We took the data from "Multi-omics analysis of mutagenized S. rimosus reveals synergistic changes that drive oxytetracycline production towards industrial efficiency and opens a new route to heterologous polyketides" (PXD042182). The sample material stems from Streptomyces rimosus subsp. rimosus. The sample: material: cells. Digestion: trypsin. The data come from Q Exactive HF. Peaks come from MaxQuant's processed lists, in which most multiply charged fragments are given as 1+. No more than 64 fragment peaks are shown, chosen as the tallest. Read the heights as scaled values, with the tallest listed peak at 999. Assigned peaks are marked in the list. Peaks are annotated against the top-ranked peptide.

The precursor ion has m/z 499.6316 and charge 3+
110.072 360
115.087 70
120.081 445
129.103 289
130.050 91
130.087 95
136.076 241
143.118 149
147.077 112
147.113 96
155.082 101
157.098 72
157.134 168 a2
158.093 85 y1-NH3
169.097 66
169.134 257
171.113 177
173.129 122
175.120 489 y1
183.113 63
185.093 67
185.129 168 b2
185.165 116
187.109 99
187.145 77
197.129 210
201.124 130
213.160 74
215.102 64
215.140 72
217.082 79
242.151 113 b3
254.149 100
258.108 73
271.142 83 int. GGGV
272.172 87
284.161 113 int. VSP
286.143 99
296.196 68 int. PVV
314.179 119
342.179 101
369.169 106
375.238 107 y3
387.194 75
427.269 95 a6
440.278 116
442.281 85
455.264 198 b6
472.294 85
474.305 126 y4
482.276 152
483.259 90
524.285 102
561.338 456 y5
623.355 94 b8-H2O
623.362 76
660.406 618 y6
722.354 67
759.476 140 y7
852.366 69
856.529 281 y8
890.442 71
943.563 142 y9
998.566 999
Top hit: IAGGGVVSPVVSVTVR - 99%
Modifications: none; Elemental formula: C66H117N19O20; Calculated monoisotopic mass: 1495.8722 Da; Precursor mass error: +0.5 ppm; From protein: Uncharacterized protein (SRIMR7_17655, A0ABY3Z396); Protein positions: 118-133; Organism: Streptomyces rimosus